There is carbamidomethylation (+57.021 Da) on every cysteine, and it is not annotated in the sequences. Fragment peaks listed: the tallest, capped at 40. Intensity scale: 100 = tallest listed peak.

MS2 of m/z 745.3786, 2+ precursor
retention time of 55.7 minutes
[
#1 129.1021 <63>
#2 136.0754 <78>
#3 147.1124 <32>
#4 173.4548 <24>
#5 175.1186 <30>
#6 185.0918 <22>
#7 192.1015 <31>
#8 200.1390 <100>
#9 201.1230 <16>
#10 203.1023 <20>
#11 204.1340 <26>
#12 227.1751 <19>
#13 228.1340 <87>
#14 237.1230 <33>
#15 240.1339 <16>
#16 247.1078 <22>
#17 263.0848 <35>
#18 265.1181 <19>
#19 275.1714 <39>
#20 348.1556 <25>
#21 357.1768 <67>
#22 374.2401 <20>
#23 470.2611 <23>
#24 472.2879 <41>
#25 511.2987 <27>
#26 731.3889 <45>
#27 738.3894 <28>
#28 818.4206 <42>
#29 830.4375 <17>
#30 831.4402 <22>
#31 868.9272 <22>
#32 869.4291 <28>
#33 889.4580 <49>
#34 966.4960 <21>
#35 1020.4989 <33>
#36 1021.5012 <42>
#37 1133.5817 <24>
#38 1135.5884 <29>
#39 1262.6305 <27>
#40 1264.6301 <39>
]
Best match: NIELMASPSIMQR
Conf.: 99%
Mods: none | Formula: C62H108N18O20S2 | Calculated mass: 1488.7429 Da | Error: -0.1 ppm | Explained intensity: 41% | From protein: Glutathione-binding protein GsiB (gsiB, Q8X6V9) | Precursor neutral mass: 1488.743 Da
Peak annotations: 175.1186 y1 | 200.1390 a2 | 228.1340 b2 | 357.1768 b3 | 470.2611 b4 | 731.3889 y6 | 818.4206 y7 | 889.4580 y8 | 1020.4989 y9 | 1021.5012 y9 isotope | 1133.5817 y10 | 1262.6305 y11

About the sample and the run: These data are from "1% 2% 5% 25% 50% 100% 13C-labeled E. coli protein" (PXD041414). Sample organism: Escherichia coli. Escherichia coli was grown in M9 medium with glucose at several 13C atom abundances (natural abundance up to 99%) to provide partially labelled proteomes for developing and testing Aerith, a software tool that simulates and visualises isotopic envelopes of labelled peptides and metabolites. A few 50% runs were re-acquired with different precursor isolation windows. The sample: material: cells; medium: M9 minimal medium with glucose; extract: TCA-acetone protein extract, FASP tryptic digest; treatment: 13C-glucose labelling; dose: 5% 13C atom abundance. The peptides result from digestion with trypsin. Spectra were acquired by HCD fragmentation; the instrument was Orbitrap Fusion.